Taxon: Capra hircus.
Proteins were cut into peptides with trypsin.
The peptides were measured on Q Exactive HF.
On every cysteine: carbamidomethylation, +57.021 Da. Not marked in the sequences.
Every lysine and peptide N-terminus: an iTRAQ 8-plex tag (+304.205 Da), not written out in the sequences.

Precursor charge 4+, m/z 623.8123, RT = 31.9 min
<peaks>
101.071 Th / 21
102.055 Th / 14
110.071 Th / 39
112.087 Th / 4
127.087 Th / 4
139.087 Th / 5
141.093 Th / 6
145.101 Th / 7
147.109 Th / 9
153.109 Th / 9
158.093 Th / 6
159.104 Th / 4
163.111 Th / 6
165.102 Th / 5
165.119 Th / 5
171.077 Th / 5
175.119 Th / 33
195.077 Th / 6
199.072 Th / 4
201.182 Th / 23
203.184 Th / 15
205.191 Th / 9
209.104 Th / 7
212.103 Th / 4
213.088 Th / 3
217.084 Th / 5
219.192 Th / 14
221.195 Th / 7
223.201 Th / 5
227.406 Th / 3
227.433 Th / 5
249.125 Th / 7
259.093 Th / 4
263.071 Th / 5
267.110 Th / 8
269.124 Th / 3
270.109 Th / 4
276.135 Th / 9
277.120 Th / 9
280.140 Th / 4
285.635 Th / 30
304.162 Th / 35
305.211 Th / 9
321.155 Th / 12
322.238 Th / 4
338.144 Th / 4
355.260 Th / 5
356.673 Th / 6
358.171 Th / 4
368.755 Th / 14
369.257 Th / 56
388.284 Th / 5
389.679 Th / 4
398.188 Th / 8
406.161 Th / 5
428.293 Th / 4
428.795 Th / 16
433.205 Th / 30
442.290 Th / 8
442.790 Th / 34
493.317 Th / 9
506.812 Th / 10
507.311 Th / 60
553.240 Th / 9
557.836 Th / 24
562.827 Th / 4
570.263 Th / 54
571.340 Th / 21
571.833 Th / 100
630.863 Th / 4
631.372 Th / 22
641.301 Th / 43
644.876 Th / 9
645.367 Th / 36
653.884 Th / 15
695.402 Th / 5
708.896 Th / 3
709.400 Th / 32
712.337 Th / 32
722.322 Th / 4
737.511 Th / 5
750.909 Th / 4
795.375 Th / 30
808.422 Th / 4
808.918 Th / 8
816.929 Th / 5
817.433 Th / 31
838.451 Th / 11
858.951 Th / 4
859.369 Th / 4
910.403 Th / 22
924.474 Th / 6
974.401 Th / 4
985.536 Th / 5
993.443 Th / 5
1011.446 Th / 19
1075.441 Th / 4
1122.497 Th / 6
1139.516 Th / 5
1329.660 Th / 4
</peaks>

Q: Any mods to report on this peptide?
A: Yep: oxidation on M9.

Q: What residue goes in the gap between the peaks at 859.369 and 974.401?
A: The spacing of 115.032 matches aspartate (D), whose residue mass is 115.027.

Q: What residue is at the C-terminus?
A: Arginine, i.e. R.

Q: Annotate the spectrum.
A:
imm. Q: 101.071
imm. E: 102.055
imm. H: 110.071
imm. R-17: 112.087
y(1)-17: 158.093
y(1): 175.119
TD-18 internal: 199.072
AH internal: 209.104
TD internal: 217.084
EE internal: 259.093
DM[Oxidation] internal: 263.071
HE internal: 267.110
FQ internal: 276.135
y(4)-17^2: 277.120
AAH internal: 280.140
y(4)^2: 285.635
y(2): 304.162
intact tag: 305.211
y(5)^2: 321.155
AHE internal: 338.144
y(6)^2: 356.673
b(1)^2: 369.257
FEE internal: 406.161
y(3): 433.205
b(2)^2: 442.790
b(3)^2: 507.311
y(4)-17: 553.240
b(4)-18^2: 562.827
y(4): 570.263
b(4)^2: 571.833
y(5): 641.301
b(5)^2: 645.367
b(6)^2: 709.400
y(6): 712.337
b(1): 737.511
b(7)-18^2: 750.909
y(7)-64: 795.375
b(8)-18^2: 808.422
b(8)-17^2: 808.918
b(8)^2: 817.433
y(7): 859.369
y(8)-64: 910.403
y(8): 974.401
y(9)-64: 1011.446
y(9): 1075.441

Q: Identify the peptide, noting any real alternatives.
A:
1. KFEEFQTDM[Oxidation]AAHEER 0.99